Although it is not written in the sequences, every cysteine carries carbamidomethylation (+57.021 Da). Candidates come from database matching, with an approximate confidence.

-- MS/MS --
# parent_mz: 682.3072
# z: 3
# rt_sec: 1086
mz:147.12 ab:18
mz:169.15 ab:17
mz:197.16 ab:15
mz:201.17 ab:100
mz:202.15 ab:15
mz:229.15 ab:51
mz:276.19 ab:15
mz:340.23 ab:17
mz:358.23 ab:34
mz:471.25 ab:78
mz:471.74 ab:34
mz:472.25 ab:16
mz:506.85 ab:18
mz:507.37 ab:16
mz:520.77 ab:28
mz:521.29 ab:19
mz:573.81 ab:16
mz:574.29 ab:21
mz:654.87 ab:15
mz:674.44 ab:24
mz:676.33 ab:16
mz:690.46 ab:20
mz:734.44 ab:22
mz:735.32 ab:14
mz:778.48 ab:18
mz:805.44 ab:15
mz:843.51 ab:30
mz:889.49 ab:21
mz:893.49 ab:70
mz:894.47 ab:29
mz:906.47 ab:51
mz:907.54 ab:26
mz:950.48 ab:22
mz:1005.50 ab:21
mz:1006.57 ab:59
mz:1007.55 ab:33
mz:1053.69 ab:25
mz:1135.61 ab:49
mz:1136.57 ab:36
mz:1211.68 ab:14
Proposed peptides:
- DGHTMHFDVVTDNSNVEK | confident
Modifications: none | Formula: C85H129N25O32S | Mass error: +2.0 ppm | From protein: DUF2024 domain-containing protein (Nmar_1575, A9A5Z3) | Organism: Nitrosopumilus maritimus | Residues the ladder does not order: D1-H6, F7-D8, N13-V16
Interpreted peaks: {"147.12": "y1", "276.19": "y2", "690.46": "y6", "805.44": "y7", "906.47": "y8", "1005.50": "y9", "340.23": "b6^2", "471.25": "b8^2", "520.77": "b9^2", "358.23": "y3-NH3", "889.49": "y8-NH3", "676.33": "prec-H2O^3", "907.54": "y8 iso1"}

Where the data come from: The origin of the sample is Nitrosopumilus maritimus SCM1. Cleaved with trypsin. The peptides were measured on Orbitrap Fusion. MS2 resolution: low (0.5 m/z tolerance).